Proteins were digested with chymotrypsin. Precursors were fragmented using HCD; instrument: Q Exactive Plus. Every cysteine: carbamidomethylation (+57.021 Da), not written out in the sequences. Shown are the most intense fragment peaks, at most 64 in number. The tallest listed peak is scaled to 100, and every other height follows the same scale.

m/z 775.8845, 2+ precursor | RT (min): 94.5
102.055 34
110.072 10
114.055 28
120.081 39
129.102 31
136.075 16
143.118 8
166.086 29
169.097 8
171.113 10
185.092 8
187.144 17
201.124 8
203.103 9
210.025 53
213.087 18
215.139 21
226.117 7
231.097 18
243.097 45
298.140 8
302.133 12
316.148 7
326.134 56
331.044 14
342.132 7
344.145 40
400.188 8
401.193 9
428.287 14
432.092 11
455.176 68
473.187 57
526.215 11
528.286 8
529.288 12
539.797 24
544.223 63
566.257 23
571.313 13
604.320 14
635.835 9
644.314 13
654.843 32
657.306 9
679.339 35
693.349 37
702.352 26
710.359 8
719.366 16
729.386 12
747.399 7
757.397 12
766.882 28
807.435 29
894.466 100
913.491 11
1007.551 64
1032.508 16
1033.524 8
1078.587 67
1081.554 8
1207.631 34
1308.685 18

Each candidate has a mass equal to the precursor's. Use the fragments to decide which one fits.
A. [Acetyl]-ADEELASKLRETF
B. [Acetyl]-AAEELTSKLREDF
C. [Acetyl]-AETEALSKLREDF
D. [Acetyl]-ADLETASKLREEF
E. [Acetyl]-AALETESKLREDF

Answer: C ([Acetyl]-AETEALSKLREDF). Matching b and y ions: 4 for A, 12 for B, 22 for C, 4 for D and 12 for E.

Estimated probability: 99%
Matched peaks: {"E immonium": 102.055, "b1": 114.055, "F immonium": 120.081, "y1": 166.086, "LS internal": 201.124, "ET-CO internal": 203.103, "ET-H2O internal": 213.087, "ET internal": 231.097, "b2": 243.097, "TEA internal": 302.133, "a3": 316.148, "b3-H2O": 326.134, "b3": 344.145, "b4-H2O": 455.176, "b4": 473.187, "b5-H2O": 526.215, "y9^2": 539.797, "b5": 544.223, "y4": 566.257, "b10^2": 571.313, "y10^2": 604.320, "b11^2": 635.835, "y11^2": 654.843, "b6": 657.306, "y5": 679.339, "b12^2": 693.349, "y12-H2O^2": 710.359, "y12^2": 719.366, "p-H2O^2": 766.882, "y6": 807.435, "y7": 894.466, "y8": 1007.551, "y9": 1078.587, "y10": 1207.631, "y11": 1308.685}